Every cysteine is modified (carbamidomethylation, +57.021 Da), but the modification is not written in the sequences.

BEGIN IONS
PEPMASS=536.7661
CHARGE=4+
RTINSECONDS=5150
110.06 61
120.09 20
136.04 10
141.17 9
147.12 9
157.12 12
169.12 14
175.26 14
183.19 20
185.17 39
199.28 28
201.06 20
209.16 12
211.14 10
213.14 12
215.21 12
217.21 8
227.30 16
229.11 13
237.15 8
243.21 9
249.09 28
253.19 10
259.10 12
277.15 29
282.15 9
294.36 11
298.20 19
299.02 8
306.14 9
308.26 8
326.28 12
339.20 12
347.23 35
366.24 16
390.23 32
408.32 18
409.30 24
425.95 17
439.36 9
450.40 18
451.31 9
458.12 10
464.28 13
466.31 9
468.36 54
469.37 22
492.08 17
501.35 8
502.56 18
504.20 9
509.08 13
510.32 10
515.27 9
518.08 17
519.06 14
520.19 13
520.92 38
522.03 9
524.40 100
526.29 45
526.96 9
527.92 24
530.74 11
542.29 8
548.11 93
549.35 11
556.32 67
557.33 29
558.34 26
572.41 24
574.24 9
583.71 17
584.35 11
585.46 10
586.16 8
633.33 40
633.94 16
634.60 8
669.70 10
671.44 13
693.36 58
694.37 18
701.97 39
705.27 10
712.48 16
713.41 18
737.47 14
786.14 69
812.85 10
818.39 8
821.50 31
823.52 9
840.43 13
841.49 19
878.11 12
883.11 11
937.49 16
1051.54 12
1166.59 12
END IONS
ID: M(ox)ELIAPAHVDNPFHFSFR, 99%
Theoretical neutral mass: 2143.0309 Da; Mass error: +2.0 ppm; Backbone bonds with an ion: 15 of 17; Order not shown by the fragments: M1-E2, S16-F17
Assignments:
110.06 imm H
120.09 imm F
157.12 y1-H2O+
175.26 y1+
259.10 b2-H2O+
277.15 b2+
347.23 y5++
390.23 b3+
409.30 y3+
468.36 y11+++
524.40 y13+++
526.29 y8++
548.11 y14+++
556.32 y4+
557.33 y4+ M+1
574.24 b5+
633.33 y10++
671.44 b6+
693.36 y5+
694.37 y5+ M+1
701.97 y11++
737.47 y12++
786.14 y13++
821.50 y14++
840.43 y6+
878.11 y15++
937.49 y7+
1051.54 y8+
1166.59 y9+

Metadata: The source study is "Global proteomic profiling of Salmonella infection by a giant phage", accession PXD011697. The biological material was derived from Salmonella phage SPN3US. Sample conditions: material: cells; medium: M9CA medium with glucose. Protease used: trypsin. The spectra were recorded on Orbitrap Fusion Lumos. Fragments were measured at unit resolution, so match them within 0.5 m/z.